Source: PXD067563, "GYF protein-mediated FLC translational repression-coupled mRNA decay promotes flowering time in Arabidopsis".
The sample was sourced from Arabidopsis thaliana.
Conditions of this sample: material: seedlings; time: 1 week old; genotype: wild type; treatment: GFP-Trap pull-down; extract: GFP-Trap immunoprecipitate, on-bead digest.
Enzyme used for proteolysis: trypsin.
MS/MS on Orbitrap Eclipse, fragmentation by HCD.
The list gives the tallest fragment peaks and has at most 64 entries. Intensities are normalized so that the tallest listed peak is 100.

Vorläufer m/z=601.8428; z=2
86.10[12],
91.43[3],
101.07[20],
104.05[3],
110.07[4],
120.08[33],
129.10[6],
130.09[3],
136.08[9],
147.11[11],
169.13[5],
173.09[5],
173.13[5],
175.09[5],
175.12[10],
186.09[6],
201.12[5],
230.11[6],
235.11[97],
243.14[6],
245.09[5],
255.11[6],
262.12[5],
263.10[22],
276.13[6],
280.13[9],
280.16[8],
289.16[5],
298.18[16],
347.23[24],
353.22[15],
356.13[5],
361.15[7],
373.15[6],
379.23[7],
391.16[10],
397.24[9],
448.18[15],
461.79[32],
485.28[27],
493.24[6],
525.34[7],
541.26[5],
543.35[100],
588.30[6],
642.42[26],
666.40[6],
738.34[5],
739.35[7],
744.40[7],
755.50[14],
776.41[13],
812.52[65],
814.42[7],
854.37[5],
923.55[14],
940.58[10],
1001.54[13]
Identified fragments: 147.11 (y1 +K); 347.23 (y3 +TV); 543.35 (y5 +PV); 642.42 (y6 +V); 755.50 (y7 +L); 812.52 (y8 +G); 940.58 (y9 +Q); 263.10 (b2 +DF); 391.16 (b3 +Q); 448.18 (b4 +G); 129.10 (y1-H2O); 130.09 (y1-NH3); 525.34 (y5-H2O); 923.55 (y9-NH3); 461.79 (y9-H2O²⁺); 245.09 (b2-H2O); 373.15 (b3-H2O); 235.11 (a2); 173.13 (int. VT-CO); 186.09 (int. QG); 201.12 (int. VT); 276.13 (int. FQ); 280.16 (int. PVT-H2O); 298.18 (int. PVT); 397.24 (int. VPVT); 86.10 (Imm-L/I); 101.07 (Imm-Q); 120.08 (Imm-F)
Leading candidate: DFQGLVPVTVK
Estimated probability: 0.99
Not ruled out: nothing close
Modifications: none | Formula: C56H91N13O16 | Precursor error: +0.3 ppm | Intensity explained: 73% | Bond coverage: 7 of 10